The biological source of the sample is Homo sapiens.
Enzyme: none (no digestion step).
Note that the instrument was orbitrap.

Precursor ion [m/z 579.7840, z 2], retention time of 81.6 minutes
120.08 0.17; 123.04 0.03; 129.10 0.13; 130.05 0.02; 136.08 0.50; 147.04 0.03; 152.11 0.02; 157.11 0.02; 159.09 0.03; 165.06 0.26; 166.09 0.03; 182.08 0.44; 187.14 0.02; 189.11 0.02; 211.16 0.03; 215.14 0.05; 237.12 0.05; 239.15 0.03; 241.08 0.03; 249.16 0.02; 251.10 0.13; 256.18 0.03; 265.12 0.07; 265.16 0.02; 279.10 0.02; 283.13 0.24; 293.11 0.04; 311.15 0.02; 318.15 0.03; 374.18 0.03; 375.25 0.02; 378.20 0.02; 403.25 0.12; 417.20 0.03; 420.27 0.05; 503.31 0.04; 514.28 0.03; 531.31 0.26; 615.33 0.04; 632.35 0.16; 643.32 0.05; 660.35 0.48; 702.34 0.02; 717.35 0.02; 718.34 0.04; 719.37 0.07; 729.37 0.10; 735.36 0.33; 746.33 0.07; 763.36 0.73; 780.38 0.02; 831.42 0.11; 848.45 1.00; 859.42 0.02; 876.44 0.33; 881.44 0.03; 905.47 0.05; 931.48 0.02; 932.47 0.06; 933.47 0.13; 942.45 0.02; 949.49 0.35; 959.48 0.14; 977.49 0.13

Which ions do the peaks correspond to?
182.08 [y1] | 283.13 [y2] | 256.18 [b2] | 403.25 [b3] | 531.31 [b4] | 660.35 [b5] | 763.36 [b6] | 876.44 [b7] | 977.49 [b8] | 265.12 [y2-H2O] | 378.20 [y3-H2O] | 239.15 [b2-NH3] | 514.28 [b4-NH3] | 643.32 [b5-NH3] | 746.33 [b6-NH3] | 859.42 [b7-NH3] | 959.48 [b8-H2O] | 375.25 [a3] | 503.31 [a4] | 632.35 [a5] | 735.36 [a6] | 848.45 [a7] | 949.49 [a8] | 187.14 [internal LT-CO] | 215.14 [internal LT] | 318.15 [internal CLT] | 120.08 [immonium F] | 136.08 [immonium Y]

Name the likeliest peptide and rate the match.
- RVFQECLTY (very high)